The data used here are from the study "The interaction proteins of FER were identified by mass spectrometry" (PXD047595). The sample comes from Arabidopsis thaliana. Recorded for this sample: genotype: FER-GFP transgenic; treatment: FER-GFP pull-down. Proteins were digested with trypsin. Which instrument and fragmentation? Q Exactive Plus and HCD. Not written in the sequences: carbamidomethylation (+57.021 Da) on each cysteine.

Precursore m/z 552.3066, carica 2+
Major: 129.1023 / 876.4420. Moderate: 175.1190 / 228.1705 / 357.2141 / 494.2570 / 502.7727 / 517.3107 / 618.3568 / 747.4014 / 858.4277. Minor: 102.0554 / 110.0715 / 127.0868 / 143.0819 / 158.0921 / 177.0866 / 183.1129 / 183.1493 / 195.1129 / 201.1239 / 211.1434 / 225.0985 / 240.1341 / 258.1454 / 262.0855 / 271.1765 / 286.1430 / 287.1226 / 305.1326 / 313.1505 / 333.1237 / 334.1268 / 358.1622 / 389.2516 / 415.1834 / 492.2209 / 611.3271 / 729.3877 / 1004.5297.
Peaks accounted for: y1 +R (175.1190), y3 +TI (389.2516), y5 +GA (517.3107), y6 +T (618.3568), y7 +E (747.4014), y8 +E (876.4420), y9 +K (1004.5297), y9²⁺ (502.7727), b2 +VK (228.1705), b3 +E (357.2141), y1-NH3 (158.0921), y2-NH3 (271.1765), y7-H2O (729.3877), y8-H2O (858.4277), y9-NH3²⁺ (494.2570), b2-NH3 (211.1434), int. KE-H2O (240.1341), int. KE (258.1454), imm. E (102.0554)
Proposed peptides:
- VKEETGATIR	99%
PTMs: none
Chemical formula: C46H82N14O17
Error: +0.4 ppm
Residues the ladder does not order: G6-A7, T8-I9